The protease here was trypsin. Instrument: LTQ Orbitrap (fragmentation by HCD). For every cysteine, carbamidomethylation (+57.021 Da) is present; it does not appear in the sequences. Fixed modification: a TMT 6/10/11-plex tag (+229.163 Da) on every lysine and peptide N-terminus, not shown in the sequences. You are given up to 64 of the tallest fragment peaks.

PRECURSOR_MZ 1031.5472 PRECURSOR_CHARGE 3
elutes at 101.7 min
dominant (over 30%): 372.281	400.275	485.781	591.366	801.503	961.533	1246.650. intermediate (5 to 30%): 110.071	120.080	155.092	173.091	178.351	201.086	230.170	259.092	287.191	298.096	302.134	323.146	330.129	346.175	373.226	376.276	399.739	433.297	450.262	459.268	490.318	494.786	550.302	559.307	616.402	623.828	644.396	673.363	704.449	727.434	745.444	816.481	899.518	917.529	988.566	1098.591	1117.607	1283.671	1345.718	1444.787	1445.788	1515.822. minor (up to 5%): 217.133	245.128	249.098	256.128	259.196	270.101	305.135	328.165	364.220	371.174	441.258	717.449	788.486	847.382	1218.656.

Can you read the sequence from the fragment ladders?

Converting the precursor at m/z 1031.5472 (3+) to neutral mass gives 3091.620 Da.

In the y series, reading runs from the C-terminus and begins at water plus a proton (19.018):
y1 376.276: +357.258 = K(+229.16)
y2 433.297: +57.021 = G
y3 490.318: +57.021 = G
y4 591.366: +101.048 = T
y5 704.449: +113.083 = L/I
y6 801.503: +97.054 = P
y7 961.533: +160.030 = C(+57.02)
y8 1098.591: +137.058 = H
y10 1283.671: +185.080 = tentatively A + N, or G + Q, order unknown
Last y ion to whole peptide (MH+): 1808.96 = residues left unassigned

b series, read from the N-terminus, beginning at a proton (1.007):
b1 287.191: +286.184 = G with the terminal +229.16
b2 400.275: +113.084 = L/I
b4 644.396: +244.121 = tentatively F + P, or L/I + M, order unknown
b5 745.444: +101.048 = T
b6 816.481: +71.037 = A
b7 917.529: +101.048 = T
b8 988.566: +71.037 = A
b9 1117.607: +129.041 = E
b10 1246.650: +129.043 = E
b11 1345.718: +99.068 = V
b12 1444.787: +99.069 = V
b13 1515.822: +71.035 = A

From b 1515.822, y 1283.671 and the neutral mass: 294.14 = a mass that would fit F + F

Result: GL[gap 244.121]TATAEEVVA[gap 294.14][gap 185.080]HCPLTGGK, incomplete where a mass is shown. Read L as L or I.

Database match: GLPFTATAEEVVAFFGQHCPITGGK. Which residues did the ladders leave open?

244.121: PF, 244.121 by calculation
294.14: FF, 294.137 by calculation
185.080: GQ, 185.080 by calculation
Calculated mass 3091.621 Da; observed 3091.620 Da.

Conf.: 99%
Explained peaks:
ion	m/z
imm H	110.071
imm F	120.080
int(TA)	173.091
int(AE)	201.086
int(PF-CO)	217.133
whole tag	230.170
int(PF)	245.128
int(EE)	259.092
a1	259.196
int(HC-CO)	270.101
b1	287.191
int(HC)	298.096
int(TAE)	302.134
int(GQH)	323.146
int(PFT-H2O)	328.165
int(AEE)	330.129
int(PFT)	346.175
int(CPI)	371.174
a2	372.281
y1	376.276
b2	400.275
y2	433.297
y3	490.318
y4	591.366
a4	616.402
b4	644.396
y5	704.449
a5	717.449
b5-H2O	727.434
b5	745.444
a6	788.486
y6	801.503
b6	816.481
b7-H2O	899.518
b7	917.529
y7	961.533
b8	988.566
y8	1098.591
b9	1117.607
a10	1218.656
b10	1246.650
y10	1283.671
b11	1345.718
b12	1444.787
b12 isotope	1445.788
b13	1515.822